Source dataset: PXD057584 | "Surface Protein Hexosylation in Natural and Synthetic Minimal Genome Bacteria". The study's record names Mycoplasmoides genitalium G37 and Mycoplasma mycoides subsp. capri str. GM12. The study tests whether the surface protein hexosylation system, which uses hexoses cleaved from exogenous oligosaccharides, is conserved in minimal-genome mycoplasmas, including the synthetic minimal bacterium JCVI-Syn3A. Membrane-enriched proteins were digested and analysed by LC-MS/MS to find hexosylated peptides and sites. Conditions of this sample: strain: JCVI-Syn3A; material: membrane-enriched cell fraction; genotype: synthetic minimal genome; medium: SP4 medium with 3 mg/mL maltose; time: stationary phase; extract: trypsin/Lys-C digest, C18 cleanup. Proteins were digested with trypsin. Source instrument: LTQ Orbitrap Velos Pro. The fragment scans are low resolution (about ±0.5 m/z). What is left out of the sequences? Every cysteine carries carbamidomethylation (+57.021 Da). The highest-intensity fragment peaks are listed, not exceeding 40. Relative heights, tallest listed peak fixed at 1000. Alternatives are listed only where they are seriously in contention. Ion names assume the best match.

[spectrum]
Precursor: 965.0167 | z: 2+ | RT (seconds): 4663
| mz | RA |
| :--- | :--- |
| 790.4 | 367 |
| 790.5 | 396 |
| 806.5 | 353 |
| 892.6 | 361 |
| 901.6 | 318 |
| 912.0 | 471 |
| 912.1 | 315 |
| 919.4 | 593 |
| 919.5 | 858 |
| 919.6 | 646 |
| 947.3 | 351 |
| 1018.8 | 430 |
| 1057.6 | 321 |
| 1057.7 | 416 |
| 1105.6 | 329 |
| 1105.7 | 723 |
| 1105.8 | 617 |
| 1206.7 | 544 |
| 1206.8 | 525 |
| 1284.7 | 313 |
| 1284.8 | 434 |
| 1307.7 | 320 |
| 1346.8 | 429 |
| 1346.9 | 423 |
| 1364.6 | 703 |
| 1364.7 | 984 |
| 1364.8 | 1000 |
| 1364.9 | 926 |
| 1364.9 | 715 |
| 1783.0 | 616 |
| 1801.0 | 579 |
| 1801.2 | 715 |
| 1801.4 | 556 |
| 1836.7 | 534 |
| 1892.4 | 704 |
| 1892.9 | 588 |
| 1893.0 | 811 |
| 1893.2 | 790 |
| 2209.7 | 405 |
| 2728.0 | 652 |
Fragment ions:
y7: 790.5
y8: 919.5
y9: 1018.8
y10: 1105.7
y11: 1206.7
y12: 1307.7
y13: 1364.8
y17: 1801.2
Rank 1: GAPILIGTTSVESSEQIAR
Posterior probability: 90%
Next best: none
PTMs: none
Formula: C82H141N23O30
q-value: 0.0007
Protein match: Protein translocase subunit SecA (secA, Q6MUE3)
Precursor neutral mass: 1928.019 Da